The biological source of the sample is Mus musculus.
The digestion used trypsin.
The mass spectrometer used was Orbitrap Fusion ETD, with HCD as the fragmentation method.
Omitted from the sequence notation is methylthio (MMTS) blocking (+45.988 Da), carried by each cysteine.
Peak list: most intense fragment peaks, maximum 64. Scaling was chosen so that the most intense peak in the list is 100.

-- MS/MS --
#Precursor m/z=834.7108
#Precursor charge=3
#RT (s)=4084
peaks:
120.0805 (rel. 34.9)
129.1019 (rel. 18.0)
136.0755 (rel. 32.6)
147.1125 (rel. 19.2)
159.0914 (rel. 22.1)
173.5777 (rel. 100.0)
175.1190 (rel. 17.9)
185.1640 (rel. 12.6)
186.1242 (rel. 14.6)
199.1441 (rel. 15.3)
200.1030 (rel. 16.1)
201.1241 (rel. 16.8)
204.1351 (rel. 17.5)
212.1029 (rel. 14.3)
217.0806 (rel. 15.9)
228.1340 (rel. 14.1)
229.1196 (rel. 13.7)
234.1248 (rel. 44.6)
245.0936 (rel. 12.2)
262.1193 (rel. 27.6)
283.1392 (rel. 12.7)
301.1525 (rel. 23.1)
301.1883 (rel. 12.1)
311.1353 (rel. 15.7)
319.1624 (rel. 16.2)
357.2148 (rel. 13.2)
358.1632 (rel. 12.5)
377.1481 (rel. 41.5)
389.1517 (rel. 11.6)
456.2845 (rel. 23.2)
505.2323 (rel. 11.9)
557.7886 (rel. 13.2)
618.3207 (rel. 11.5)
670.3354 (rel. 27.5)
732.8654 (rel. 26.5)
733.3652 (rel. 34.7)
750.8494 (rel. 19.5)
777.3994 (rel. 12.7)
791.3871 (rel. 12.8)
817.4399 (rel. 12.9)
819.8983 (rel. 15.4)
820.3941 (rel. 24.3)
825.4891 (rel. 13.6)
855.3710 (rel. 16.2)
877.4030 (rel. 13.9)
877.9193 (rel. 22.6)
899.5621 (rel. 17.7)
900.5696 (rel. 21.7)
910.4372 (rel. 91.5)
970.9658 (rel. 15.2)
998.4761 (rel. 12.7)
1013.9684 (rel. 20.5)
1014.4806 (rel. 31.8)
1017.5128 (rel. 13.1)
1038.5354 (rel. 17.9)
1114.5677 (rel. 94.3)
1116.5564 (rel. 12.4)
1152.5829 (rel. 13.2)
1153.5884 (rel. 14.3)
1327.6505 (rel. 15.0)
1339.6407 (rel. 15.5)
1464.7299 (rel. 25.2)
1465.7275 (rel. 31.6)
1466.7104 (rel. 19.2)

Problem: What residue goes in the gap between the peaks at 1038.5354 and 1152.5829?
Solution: The observed gap, 114.0475, agrees with the residue mass of asparagine (N), 114.0429.

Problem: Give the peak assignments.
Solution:
  175.1190 y1 +R
  910.4372 y7
  1038.5354 y8 +K
  1152.5829 y9 +N
  1464.7299 y12 +PNT
  732.8654 y12^2+
  819.8983 y14^2+ +SS
  877.4030 y15^2+ +D
  1013.9684 y17^2+ +SW
  262.1193 b2 +NF
  377.1481 b3 +D
  618.3207 y10-H2O^2+
  245.0936 b2-NH3
  234.1248 a2
  389.1517 SWD internal
  120.0805 F immonium
  136.0755 Y immonium
  159.0914 W immonium
  733.3652 y12^2+ isotope
  820.3941 y14^2+ isotope
  1153.5884 y9 isotope
  1465.7275 y12 isotope

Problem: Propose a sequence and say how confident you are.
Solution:
* NFDVSWDSSPNTNKPCLNVYR | 0.99

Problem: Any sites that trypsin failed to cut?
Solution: Missed cleavages: none.

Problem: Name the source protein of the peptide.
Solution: Mast cell carboxypeptidase A (Cpa3, P15089), residues 253 to 273.

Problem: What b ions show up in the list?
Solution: b2 and b3.

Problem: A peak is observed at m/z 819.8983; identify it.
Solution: m/z 819.8983 = y14^2+; the last 14 residues (SSPNTNKPCLNVYR), charge 2+.